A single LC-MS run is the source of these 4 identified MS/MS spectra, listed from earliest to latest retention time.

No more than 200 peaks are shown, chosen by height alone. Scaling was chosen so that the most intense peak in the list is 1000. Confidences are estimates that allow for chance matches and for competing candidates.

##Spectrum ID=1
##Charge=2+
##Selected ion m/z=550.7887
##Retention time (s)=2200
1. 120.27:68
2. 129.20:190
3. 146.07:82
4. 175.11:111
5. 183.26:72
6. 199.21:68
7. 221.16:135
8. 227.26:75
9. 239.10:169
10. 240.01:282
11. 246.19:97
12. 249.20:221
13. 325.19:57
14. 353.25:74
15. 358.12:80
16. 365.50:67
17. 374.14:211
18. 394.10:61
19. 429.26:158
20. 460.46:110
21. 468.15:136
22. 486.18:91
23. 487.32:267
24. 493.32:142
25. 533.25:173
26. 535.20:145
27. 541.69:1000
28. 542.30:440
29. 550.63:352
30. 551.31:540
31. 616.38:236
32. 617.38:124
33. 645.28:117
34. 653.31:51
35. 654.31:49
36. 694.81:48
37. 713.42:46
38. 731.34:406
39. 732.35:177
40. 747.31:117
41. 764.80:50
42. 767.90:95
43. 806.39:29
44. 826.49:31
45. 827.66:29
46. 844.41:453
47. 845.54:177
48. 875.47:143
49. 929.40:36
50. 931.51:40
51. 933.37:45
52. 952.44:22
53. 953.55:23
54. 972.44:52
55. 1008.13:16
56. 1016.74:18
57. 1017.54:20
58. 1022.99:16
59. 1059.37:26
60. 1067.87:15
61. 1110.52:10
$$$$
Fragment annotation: y1+ 175.11; b2-H2O+ 239.10; b2-NH3+ 240.01; y2+ 246.19; b3-NH3+ 353.25; y3+ 374.14; b4-NH3+ 468.15; y4+ 487.32; parent-H2O++ 541.69; y5+ 616.38; y5+ 13C 617.38; y6-H2O+ 713.42; y6+ 731.34; y6+ 13C 732.35; y7-H2O+ 826.49; y7+ 844.41; y7+ 13C 845.54; y8+ 972.44
Suggested sequence: QQLDELQAR - 99%
PTMs: none

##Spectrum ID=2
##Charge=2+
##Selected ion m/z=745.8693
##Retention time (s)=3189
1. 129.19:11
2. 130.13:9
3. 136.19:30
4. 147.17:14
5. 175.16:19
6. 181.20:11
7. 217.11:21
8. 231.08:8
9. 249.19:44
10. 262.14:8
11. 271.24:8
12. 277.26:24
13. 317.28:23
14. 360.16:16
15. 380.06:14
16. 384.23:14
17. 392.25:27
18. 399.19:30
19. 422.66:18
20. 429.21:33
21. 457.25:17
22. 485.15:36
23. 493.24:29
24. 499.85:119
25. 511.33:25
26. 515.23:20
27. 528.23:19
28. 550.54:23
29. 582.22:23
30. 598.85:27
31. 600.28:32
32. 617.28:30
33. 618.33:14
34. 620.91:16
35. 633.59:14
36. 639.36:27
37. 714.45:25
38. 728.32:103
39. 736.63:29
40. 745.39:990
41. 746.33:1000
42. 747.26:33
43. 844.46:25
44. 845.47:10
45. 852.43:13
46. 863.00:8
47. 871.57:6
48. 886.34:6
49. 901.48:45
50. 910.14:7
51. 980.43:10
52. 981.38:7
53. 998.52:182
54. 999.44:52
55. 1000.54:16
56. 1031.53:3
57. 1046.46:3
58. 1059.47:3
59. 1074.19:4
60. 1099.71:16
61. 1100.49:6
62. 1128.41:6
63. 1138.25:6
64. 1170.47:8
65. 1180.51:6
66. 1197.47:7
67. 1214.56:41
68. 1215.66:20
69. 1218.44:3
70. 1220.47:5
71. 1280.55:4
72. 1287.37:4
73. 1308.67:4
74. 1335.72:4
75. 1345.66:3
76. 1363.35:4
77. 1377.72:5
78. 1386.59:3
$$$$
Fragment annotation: y1-H2O+ 129.19; Y immonium 136.19; y1+ 147.17; a2+ 249.19; b2+ 277.26; y3+ 360.16; b3+ 392.25; y8++ 422.66; b4+ 493.24; y10++ 499.85; y11++ 550.54; y12-H2O++ 598.85; y8+ 844.46; y8+ 13C 845.47; b8-H2O+ 886.34; y9+ 901.48; y10-H2O+ 980.43; y10-H2O+ 13C 981.38; y10+ 998.52; y10+ 13C 999.44; y11+ 1099.71; y12+ 1214.56; y12+ 13C 1215.66; y13+ 1377.72
Suggested sequence: IYDTPGPC(cam)GAVNVK - 99%
PTMs: carbamidomethylation on C8

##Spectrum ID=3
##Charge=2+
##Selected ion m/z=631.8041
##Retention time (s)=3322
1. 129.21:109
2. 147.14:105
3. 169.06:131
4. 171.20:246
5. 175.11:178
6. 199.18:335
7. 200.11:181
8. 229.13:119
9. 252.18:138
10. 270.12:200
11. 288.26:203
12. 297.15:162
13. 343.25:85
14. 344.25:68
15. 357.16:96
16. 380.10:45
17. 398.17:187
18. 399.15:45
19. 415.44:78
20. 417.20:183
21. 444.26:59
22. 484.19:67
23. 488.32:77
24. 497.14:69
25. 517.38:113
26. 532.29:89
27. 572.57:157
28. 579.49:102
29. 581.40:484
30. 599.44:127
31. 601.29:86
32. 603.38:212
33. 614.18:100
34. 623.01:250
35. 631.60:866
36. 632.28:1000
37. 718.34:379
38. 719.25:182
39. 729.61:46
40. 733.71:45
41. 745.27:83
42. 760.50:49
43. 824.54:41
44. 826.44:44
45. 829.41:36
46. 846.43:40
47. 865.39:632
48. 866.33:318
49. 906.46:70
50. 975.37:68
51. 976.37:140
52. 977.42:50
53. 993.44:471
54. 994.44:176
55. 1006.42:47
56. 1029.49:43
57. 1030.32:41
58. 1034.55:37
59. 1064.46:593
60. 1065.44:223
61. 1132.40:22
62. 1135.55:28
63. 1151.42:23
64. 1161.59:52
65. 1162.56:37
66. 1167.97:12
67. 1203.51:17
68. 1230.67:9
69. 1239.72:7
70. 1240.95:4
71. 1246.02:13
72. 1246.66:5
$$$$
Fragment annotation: a2+ 171.20; y1+ 175.11; b2+ 199.18; b3-H2O+ 252.18; b3+ 270.12; y2+ 288.26; b4-H2O+ 380.10; b4+ 398.17; y3+ 417.20; y8++ 497.14; parent-H2O++ 623.01; b7+ 745.27; b8-NH3+ 829.41; b8+ 846.43; y7+ 865.39; y7+ 13C 866.33; b9+ 975.37; y8+ 993.44; y8+ 13C 994.44; y9+ 1064.46; y9+ 13C 1065.44; y10+ 1151.42
Suggested sequence: (pyro)-QSAQLM(ox)STELR - 99%
PTMs: cyclisation to pyroglutamate on the N-terminus and oxidation on M6

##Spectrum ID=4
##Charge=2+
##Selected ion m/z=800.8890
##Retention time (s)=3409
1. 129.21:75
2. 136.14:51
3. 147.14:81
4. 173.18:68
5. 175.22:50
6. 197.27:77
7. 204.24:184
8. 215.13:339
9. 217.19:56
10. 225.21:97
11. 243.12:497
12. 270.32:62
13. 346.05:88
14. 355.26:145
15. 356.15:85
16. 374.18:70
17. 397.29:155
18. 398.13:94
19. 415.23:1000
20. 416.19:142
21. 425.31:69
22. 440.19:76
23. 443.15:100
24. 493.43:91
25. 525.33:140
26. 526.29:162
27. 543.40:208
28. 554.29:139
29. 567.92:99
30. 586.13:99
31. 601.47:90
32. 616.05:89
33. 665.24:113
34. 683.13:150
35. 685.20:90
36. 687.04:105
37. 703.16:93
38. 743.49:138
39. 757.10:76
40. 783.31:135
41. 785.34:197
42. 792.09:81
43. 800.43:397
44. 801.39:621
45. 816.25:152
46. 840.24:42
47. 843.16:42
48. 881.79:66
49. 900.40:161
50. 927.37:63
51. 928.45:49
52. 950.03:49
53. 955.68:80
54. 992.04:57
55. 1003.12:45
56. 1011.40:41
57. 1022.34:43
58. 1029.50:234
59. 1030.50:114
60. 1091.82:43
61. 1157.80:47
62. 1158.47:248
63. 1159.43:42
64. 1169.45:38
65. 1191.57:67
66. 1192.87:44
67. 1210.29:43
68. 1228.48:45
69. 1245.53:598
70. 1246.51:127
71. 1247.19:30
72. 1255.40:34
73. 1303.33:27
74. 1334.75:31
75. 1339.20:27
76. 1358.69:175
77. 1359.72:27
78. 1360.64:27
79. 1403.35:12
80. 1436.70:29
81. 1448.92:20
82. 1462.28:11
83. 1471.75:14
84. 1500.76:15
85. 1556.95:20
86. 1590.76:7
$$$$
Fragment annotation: y1-H2O+ 129.21; y1+ 147.14; y2+ 204.24; a2+ 215.13; b2-H2O+ 225.21; b2+ 243.12; y4-H2O+ 397.29; y4+ 415.23; y4+ 13C 416.19; b4-H2O+ 425.31; b4+ 443.15; y5-H2O+ 525.33; y5-NH3+ 526.29; y5+ 543.40; b5-H2O+ 554.29; y7+ 785.34; parent-H2O++ 792.09; b7+ 816.25; y8+ 900.40; b8-H2O+ 927.37; y9-H2O+ 1011.40; y9+ 1029.50; y9+ 13C 1030.50; y10+ 1158.47; y10+ 13C 1159.43; b10-NH3+ 1169.45; y11-NH3+ 1228.48; y11+ 1245.53; y11+ 13C 1246.51; y12+ 1358.69; y12+ 13C 1359.72; b13-H2O+ 1436.70; y13+ 1471.75
Suggested sequence: ELLSEEDEIQPNGK - 99%
PTMs: none

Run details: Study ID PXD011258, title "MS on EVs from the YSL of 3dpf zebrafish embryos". The sample was obtained from Danio rerio. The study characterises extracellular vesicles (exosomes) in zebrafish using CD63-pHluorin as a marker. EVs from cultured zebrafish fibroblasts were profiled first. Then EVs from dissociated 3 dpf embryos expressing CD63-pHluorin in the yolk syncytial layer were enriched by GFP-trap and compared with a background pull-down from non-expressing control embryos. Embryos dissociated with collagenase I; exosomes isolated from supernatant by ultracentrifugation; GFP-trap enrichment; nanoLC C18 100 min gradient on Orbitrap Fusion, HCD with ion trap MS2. Conditions of this sample: material: extracellular vesicles. Digested with trypsin. Measured on LTQ Orbitrap (HCD). The fragment scans are low resolution (about ±0.5 m/z).